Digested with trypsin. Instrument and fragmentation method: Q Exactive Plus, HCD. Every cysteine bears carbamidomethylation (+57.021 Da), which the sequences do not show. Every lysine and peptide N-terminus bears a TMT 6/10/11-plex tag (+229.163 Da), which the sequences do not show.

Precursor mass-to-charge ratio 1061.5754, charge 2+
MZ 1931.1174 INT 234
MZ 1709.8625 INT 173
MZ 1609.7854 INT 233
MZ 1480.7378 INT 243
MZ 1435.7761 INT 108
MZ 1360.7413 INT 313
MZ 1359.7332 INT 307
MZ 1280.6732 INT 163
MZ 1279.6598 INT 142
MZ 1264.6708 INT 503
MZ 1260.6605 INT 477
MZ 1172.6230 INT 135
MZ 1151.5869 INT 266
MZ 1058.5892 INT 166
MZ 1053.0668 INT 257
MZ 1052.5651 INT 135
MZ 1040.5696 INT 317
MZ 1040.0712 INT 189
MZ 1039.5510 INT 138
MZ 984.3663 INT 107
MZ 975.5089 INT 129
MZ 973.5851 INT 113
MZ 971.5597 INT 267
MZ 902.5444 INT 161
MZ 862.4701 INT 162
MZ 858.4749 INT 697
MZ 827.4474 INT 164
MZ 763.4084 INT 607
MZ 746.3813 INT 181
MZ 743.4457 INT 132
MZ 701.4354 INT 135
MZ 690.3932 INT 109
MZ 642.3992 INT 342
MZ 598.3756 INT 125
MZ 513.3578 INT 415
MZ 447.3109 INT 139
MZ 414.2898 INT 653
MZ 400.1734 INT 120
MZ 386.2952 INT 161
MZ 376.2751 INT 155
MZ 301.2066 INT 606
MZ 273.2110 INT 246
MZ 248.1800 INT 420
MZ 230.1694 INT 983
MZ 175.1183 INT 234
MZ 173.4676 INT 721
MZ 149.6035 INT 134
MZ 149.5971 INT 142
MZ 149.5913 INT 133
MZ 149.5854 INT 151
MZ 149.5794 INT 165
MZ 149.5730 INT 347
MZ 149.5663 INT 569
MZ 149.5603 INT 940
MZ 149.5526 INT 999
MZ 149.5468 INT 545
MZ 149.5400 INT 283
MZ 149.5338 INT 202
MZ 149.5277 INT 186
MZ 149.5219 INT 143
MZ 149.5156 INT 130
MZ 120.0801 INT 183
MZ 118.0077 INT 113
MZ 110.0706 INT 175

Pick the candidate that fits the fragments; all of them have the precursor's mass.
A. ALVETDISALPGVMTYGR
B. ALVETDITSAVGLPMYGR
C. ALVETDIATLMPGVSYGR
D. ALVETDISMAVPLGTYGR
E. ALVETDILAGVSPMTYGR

D; ALVETDISMAVPLGTYGR. Matched b and y ions by option: 13 for A, 12 for B, 12 for C, 17 for D and 12 for E.

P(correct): 0.99
Identified fragments: 175.1183 = y1+ | 763.4084 = y7+ | 862.4701 = y8+ | 1151.5869 = y11+ | 1264.6708 = y12+ | 1480.7378 = y14+ | 1609.7854 = y15+ | 301.2066 = b1+ | 414.2898 = b2+ | 513.3578 = b3+ | 642.3992 = b4+ | 743.4457 = b5+ | 858.4749 = b6+ | 971.5597 = b7+ | 1058.5892 = b8+ | 1260.6605 = b10+ | 1359.7332 = b11+ | 746.3813 = y7-NH3+ | 1040.5696 = b8-H2O+ | 273.2110 = a1+ | 386.2952 = a2+ | 1052.5651 = parent-H2O++ | 1053.0668 = parent-NH3++ | 230.1694 = cleaved tag | 1360.7413 = b11+ isotope